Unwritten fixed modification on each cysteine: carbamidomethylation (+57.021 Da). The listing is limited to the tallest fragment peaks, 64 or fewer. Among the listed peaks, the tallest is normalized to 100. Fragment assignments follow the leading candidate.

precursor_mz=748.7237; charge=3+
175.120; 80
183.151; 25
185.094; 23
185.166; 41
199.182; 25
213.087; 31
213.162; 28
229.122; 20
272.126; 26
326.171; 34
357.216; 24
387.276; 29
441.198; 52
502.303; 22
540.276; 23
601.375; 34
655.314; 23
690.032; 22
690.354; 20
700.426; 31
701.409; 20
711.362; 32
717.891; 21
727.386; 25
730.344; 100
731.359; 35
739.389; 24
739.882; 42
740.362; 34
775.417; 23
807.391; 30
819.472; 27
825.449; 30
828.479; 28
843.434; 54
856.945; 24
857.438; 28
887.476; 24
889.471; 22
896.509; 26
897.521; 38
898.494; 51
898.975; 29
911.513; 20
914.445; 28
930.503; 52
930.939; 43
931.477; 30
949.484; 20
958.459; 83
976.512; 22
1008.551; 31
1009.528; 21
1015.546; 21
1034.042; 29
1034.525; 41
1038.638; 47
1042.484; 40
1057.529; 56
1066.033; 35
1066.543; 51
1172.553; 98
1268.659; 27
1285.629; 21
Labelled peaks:
y1 175.120
b2 229.122
y3 387.276
y4 502.303
y5 601.375
y6 700.426
prec-CH4SO+++ 727.386
y13++ 807.391
y7 828.479
y14++ 856.945
b8-NH3 857.438
y18-CH4SO++ 1034.042
y18-NH3++ 1057.529
y18++ 1066.033
y18++ isotope 1066.543
Top hit: IN(+0.98)GVFVDKEEHM(+15.99)QVVDLVR - fairly high
Elemental formula: C98H158N26O32S; Monoisotopic mass: 2243.1256 Da; Explained intensity: 24%; Bonds covered: 10 of 18

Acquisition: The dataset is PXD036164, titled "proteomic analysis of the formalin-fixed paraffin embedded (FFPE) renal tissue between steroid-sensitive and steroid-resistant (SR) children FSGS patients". The sample comes from Homo sapiens. Proteins were subjected to digestion with trypsin. The measurements used Q Exactive HF as the mass spectrometer and HCD for fragmentation.